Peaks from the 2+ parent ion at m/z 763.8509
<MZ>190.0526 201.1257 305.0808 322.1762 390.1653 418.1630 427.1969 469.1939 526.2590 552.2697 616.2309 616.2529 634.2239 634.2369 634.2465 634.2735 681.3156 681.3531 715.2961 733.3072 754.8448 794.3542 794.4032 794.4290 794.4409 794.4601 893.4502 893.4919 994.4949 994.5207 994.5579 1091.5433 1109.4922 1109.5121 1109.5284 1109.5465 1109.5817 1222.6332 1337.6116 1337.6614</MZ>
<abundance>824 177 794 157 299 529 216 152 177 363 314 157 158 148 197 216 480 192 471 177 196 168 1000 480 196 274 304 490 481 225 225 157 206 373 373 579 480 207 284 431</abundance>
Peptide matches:
1) [Acetyl]-M[Oxidation]DLDTVLETEFR (0.99)
Modified residues: acetylation on the N-terminus and oxidation on M1
Chemical formula: C65H103N15O25S
Share of listed intensity explained: 55%
Bonds covered: 8 of 11
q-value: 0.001
Neutral mass: 1525.687 Da
Order taken from the database: T9-R12
Labelled peaks: 190.0526 = b(1) | 305.0808 = b(2) | 390.1653 = a(3) | 418.1630 = b(3) | 469.1939 = b(4)-CH4SO | 552.2697 = y(4) | 616.2309 = b(5)-H2O | 634.2369 = b(5) | 681.3156 = y(5) | 715.2961 = b(6)-H2O | 733.3072 = b(6) | 754.8448 = precursor-H2O 2+ | 794.4032 = y(6) | 994.5207 = y(8) | 1091.5433 = y(9)-H2O | 1109.5465 = y(9) | 1222.6332 = y(10) | 1337.6614 = y(11)

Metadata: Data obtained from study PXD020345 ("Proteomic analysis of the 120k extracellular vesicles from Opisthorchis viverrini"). The biological material was derived from Opisthorchis viverrini. Conditions of this sample: material: 120k extracellular vesicles from adult worm excretory/secretory products; medium: RPMI 1640 with 1% glucose; extract: surface peptides (trypsin shaving). Cleaved with trypsin. MS used: TripleTOF 6600.